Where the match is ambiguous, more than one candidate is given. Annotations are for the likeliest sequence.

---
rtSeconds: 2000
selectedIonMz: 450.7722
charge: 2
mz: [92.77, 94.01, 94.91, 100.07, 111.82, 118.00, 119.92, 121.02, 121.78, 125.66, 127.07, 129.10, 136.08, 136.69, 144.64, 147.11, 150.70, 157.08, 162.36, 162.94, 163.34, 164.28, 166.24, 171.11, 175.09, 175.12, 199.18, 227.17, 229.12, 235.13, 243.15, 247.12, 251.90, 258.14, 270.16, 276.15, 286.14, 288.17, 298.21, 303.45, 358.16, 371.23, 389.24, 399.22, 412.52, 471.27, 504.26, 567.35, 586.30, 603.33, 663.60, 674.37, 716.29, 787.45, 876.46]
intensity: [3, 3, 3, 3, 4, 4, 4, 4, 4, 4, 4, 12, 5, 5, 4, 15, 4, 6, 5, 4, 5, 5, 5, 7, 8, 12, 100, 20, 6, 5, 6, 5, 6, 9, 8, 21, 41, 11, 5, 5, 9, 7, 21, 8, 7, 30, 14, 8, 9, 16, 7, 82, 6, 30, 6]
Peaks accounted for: {"y1": 147.11, "y2": 276.15, "y3": 389.24, "y4": 504.26, "y5": 603.33, "y6": 674.37, "y7": 787.45, "b2": 227.17, "b3": 298.21, "y1-H2O": 129.10, "y2-H2O": 258.14, "y3-H2O": 371.23, "a2": 199.18, "int(AV)": 171.11, "int(DL)": 229.12, "int(AVD)": 286.14, "int(DLE)": 358.16, "int(IAVD)": 399.22}
Sequence: IIAVDLEK
Probability correct: 99%
Modified residues: none
Theoretical neutral mass: 899.5328 Da
Share of listed intensity explained: 65%
Bond coverage: 7 of 7
Protein match: DNA ligase (ligA, A5FE87)
Taxon: Flavobacterium johnsoniae
Observed mass: 899.530 Da
Order not fixed by the main ion series: none

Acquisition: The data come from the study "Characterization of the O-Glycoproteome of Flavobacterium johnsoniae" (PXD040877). Sample organism: Flavobacterium johnsoniae UW101. The protein sample was treated with trypsin for digestion. These spectra were measured on Orbitrap Fusion Lumos.